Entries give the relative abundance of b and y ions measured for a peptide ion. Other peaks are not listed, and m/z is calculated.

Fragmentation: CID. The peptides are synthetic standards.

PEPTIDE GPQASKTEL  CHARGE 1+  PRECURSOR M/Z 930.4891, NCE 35
(354.18 | 150) "b4"; (362.19 | 20) "y3";
(441.21 | 200) "b5"; (490.29 | 120) "y4";
(569.30 | 320) "b6"; (577.32 | 170) "y5";
(648.36 | 170) "y6"; (670.35 | 450) "b7";
(776.41 | 30) "y7"; (799.39 | 999) "b8";
(873.47 | 120) "y8"

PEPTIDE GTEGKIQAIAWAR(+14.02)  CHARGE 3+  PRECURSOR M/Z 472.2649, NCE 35
(159.08 | 90) "b2"; (189.13 | 30) "y1";
(223.63 | 20) "y3^2+"; (259.15 | 110) "y4^2+";
(260.17 | 140) "y2"; (288.12 | 40) "b3";
(315.69 | 140) "y5^2+"; (345.14 | 10) "b4";
(351.21 | 50) "y6^2+"; (357.69 | 80) "b7^2+";
(393.21 | 240) "b8^2+"; (415.24 | 40) "y7^2+";
(446.25 | 899) "y3"; (449.75 | 999) "b9^2+";
(485.27 | 629) "b10^2+"; (517.29 | 969) "y4";
(535.83 | 20) "y9^2+"; (564.34 | 619) "y10^2+";
(578.31 | 100) "b11^2+"; (586.32 | 50) "b6";
(613.83 | 40) "b12^2+"; (628.86 | 989) "y11^2+";
(630.37 | 160) "y5"; (701.41 | 110) "y6";
(714.38 | 50) "b7"; (785.42 | 220) "b8";
(898.50 | 50) "b9"; (969.54 | 20) "b10"

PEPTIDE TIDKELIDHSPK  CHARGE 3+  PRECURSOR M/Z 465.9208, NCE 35
(215.14 | 150) "b2"; (229.63 | 20) "b4^2+";
(234.63 | 70) "y4^2+"; (244.17 | 70) "y2";
(292.15 | 40) "y5^2+"; (330.17 | 20) "b3";
(331.20 | 60) "y3"; (348.69 | 50) "y6^2+";
(350.70 | 50) "b6^2+"; (405.23 | 110) "y7^2+";
(407.24 | 40) "b7^2+"; (458.26 | 210) "b4";
(468.26 | 10) "y4"; (469.75 | 10) "y8^2+";
(533.80 | 240) "y9^2+"; (576.80 | 90) "b10^2+";
(583.28 | 310) "y5"; (587.30 | 70) "b5";
(591.31 | 999) "y10^2+"; (625.32 | 70) "b11^2+";
(647.85 | 170) "y11^2+"; (696.37 | 50) "y6";
(700.39 | 110) "b6"; (809.45 | 20) "y7";
(813.47 | 20) "b7"; (928.50 | 30) "b8";
(938.49 | 50) "y8"